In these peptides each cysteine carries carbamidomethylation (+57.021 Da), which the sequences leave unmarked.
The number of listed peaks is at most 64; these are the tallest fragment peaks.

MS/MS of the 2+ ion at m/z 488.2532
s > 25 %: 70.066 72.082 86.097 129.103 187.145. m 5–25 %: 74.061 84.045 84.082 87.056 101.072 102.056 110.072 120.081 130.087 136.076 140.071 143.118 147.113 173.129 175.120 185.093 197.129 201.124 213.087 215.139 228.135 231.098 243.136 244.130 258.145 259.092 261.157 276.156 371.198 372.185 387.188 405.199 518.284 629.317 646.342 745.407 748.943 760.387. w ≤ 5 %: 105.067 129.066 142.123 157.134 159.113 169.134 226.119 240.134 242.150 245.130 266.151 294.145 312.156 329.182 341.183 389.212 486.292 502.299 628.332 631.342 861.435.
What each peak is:
147.113,y1
276.156,y2
405.199,y3
518.284,y4
646.342,y5
745.407,y6
231.098,b2
129.103,y1-H2O
130.087,y1-NH3
258.145,y2-H2O
387.188,y3-H2O
628.332,y5-H2O
629.317,y5-NH3
213.087,b2-H2O
312.156,b3-H2O
102.056,a1
329.182,int(TVQ)
72.082,immonium V
74.061,immonium T
84.045,immonium E-H2O
84.082,immonium K-NH3
86.097,immonium L/I
101.072,immonium Q
Top hit: ETVQLEEK
Confidence: 99%
PTMs: none
Molecular formula: C41H70N10O17
Calculated mass: 974.4920 Da
Precursor mass error: -0.2 ppm
Bonds covered: 6 of 7
Source protein: Alpha-galactosidase (BN1205_058220, B9QIJ3)
Position in protein: 63-70

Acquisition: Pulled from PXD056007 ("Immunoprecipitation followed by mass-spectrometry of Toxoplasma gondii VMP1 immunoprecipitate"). Sample origin: Toxoplasma gondii RH. The sample: strain: RH TIR1; material: tachyzoites grown in human foreskin fibroblasts; genotype: VMP1 auxin-inducible degron, HA-tagged; treatment: no auxin (IAA); time: 48 h post-infection; extract: anti-HA immunoprecipitate. Proteolysis: trypsin. The fragmentation method was HCD, and the measurements were made on Q Exactive HF.